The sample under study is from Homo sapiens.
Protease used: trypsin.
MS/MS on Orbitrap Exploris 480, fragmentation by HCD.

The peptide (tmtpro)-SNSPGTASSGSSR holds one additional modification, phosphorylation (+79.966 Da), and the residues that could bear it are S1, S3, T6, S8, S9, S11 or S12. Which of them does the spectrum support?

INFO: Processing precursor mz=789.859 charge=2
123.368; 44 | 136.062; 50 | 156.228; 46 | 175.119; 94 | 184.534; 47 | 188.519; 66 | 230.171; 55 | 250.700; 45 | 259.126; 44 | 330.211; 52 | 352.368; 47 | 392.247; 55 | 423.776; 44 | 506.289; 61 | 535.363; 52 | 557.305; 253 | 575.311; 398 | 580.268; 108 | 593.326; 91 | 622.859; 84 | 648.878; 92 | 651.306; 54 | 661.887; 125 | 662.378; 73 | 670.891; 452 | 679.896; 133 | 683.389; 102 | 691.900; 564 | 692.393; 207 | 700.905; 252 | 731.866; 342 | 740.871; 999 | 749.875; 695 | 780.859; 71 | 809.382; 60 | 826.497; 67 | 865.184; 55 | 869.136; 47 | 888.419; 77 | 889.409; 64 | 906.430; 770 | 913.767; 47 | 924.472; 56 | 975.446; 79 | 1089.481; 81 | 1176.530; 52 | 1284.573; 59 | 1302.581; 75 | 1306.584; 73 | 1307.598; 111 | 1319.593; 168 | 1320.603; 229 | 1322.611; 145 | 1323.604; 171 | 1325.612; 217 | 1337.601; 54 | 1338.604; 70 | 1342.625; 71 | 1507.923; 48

Placement on S3 fits b1 at 392.247 and b2 at 506.289; placement on S1 does not. ion(s): y9 at 809.382 and y10 at 906.430 | fits: S3 | does not fit: T6. Judged by y6 at 580.268, y9 at 809.382 and y10 at 906.430, the fit is to S3 and not to S8. S3 carries the modification: (tmtpro)-SNS(ph)PGTASSGSSR.

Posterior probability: 0.99
Peaks accounted for:
175.119 y1
580.268 y6
651.306 y7
809.382 y9
906.430 y10
392.247 b1
506.289 b2
888.419 y10-H2O
889.409 y10-NH3
975.446 y11-H3PO4
575.311 b3-H3PO4
740.871 p-H3PO4^2
780.859 p-H2O^2